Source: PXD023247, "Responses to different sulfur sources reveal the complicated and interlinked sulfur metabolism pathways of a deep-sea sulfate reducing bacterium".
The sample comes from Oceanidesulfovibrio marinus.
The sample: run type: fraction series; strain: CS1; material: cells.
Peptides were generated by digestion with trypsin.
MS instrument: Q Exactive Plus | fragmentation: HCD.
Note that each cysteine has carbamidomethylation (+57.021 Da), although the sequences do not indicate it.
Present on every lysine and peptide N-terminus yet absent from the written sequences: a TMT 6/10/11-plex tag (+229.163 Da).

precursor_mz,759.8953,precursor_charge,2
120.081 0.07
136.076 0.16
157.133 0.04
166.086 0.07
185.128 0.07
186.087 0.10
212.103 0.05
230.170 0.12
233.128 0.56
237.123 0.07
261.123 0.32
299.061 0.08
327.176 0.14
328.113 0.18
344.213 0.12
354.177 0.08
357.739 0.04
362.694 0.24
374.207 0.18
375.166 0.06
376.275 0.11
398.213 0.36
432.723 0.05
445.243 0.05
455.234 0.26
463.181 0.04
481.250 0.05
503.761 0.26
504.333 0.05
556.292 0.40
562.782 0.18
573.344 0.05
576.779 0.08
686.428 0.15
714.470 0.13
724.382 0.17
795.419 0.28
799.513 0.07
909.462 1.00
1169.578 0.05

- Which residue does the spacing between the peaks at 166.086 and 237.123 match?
  Gap 71.037: alanine (A), residue mass 71.037.

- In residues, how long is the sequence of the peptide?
  12 amino acid residues.

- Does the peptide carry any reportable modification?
  No modification to report.

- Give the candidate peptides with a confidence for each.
  NPDPAANPYLAF
Confidence: very high, 99%

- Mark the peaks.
  909.46: b_7; 556.29: b_3; 795.42: b_6; 374.21: internal-PYL; 724.38: b_5; 136.08: immonium Y; 344.21: b_1; 230.17: cleaved tag; 354.18: internal-PAAN; 237.12: y_2; 166.09: y_1; 120.08: immonium F; 375.17: internal-NPY; 1169.58: b_9; 445.24: internal-PYLA

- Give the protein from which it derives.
  Glutamine synthetase (DQK91_03950, A0A6P1ZJN8), residues 340 to 351 (not unique: other genes encoding it, 1).